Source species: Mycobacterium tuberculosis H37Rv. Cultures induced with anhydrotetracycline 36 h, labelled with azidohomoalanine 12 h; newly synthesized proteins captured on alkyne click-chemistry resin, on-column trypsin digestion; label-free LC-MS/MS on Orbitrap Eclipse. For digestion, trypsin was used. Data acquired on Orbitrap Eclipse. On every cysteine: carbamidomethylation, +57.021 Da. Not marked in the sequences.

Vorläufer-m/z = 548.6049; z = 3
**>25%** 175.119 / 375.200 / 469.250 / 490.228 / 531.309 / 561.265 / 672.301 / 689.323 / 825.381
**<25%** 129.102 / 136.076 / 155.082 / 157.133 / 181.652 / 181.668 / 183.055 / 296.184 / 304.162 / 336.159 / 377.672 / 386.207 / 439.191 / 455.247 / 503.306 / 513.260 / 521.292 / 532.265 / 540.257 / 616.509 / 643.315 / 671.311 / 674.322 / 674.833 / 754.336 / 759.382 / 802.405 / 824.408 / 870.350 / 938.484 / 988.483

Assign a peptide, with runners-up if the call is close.
QAQEKADALQADAER 99%

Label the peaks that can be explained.
m/z 175.12: y1
m/z 304.16: y2
m/z 336.16: y6-H2O²⁺
m/z 375.20: y3
m/z 377.67: b7-NH3²⁺
m/z 386.21: int. QEK
m/z 439.19: b4-H2O
m/z 490.23: y4
m/z 561.27: y5
m/z 671.31: y6-H2O
m/z 672.30: y6-NH3
m/z 689.32: y6
m/z 754.34: b7-NH3
m/z 802.41: y7
m/z 825.38: b8-NH3
m/z 988.48: y9

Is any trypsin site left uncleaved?
1 altogether: after K5.

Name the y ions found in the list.
y1, y2, y3, y4, y5, y6, y7 and y9.

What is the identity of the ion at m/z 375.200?
m/z 375.200 is labelled y3, which refers to the last 3 residues (AER), charge 1+.